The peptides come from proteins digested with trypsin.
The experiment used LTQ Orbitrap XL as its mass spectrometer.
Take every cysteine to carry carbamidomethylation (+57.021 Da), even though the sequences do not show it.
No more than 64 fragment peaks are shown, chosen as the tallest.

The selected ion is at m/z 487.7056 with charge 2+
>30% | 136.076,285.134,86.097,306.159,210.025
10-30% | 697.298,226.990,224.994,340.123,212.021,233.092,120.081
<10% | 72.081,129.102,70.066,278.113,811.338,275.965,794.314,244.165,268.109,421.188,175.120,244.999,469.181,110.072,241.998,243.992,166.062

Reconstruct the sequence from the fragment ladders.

At charge 2+, a precursor m/z of 487.7056 gives a neutral mass of 973.397 Da.

y ladder (C-terminus first), start = water + proton (19.018):
y1 175.120: +156.102 = R
y2 306.159: +131.039 = M
y3 421.188: +115.029 = D
y5 697.298: +276.110 = a gap (could be E + F, in either order)
y6 811.338: +114.040 = N
From the final y ion to the whole peptide (MH+): 163.07 = Y

From these steps alone: YN{276.110}DMR.

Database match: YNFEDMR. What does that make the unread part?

276.110 = FE (calculated 276.111)
Total: 973.396 Da calculated, 973.397 Da from the precursor.

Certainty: very high
Peak assignments:
| m/z | ion |
|---|---|
| 175.120 | y1 |
| 306.159 | y2 |
| 421.188 | y3 |
| 697.298 | y5 |
| 811.338 | y6 |
| 278.113 | b2 |
| 794.314 | y6-NH3 |
| 120.081 | immonium F |
| 136.076 | immonium Y |